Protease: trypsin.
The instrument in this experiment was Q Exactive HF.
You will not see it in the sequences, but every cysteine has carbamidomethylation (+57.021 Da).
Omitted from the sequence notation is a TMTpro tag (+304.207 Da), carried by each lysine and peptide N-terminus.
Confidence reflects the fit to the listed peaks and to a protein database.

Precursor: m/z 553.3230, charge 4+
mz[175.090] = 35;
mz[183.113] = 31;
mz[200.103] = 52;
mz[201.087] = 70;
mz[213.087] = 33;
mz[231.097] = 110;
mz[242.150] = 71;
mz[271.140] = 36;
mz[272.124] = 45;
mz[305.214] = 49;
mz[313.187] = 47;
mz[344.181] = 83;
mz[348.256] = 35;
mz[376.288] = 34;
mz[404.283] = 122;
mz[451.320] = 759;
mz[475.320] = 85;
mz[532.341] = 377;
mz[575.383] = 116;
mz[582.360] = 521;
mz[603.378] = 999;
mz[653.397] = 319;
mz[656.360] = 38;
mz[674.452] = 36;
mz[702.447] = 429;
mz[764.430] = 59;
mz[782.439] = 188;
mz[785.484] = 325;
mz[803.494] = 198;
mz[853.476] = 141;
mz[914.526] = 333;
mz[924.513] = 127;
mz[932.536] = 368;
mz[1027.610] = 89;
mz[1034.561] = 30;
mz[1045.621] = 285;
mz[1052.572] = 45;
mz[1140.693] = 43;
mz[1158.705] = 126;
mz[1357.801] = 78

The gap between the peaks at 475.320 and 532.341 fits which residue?
The residue mass of glycine (G) is 57.021, which matches the gap of 57.021.

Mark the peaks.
{"451.320": "y_1 +K", "582.360": "y_2 +M", "653.397": "y_3 +A", "782.439": "y_4 +E", "853.476": "y_5 +A", "924.513": "y_6 +A", "1052.572": "y_7 +Q", "404.283": "b_1 +V", "475.320": "b_2 +A", "532.341": "b_3 +G", "603.378": "b_4 +A", "702.447": "b_5 +V", "803.494": "b_6 +T", "932.536": "b_7 +E", "1045.621": "b_8 +L", "1158.705": "b_9 +I", "1357.801": "b_11 +QA", "764.430": "y_4-H2O", "1034.561": "y_7-H2O", "785.484": "b_6-H2O", "914.526": "b_7-H2O", "1027.610": "b_8-H2O", "1140.693": "b_9-H2O", "376.288": "a_1", "575.383": "a_4", "674.452": "a_5", "200.103": "internal-QA", "201.087": "internal-AE", "213.087": "internal-TE-H2O", "231.097": "internal-TE", "242.150": "internal-IQ", "271.140": "internal-QAA", "272.124": "internal-AAE", "313.187": "internal-IQA", "344.181": "internal-TEL", "305.214": "cleaved tag"}

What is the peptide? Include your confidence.
* VAGAVTELIQAAEAMK (confidence 99%)

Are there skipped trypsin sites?
None.

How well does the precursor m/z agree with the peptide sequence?
The error is -0.4 ppm relative to the theoretical m/z of 553.3232.

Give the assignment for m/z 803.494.
m/z 803.494 is labelled b_6, which refers to the first 6 residues (VAGAVT), charge 1+.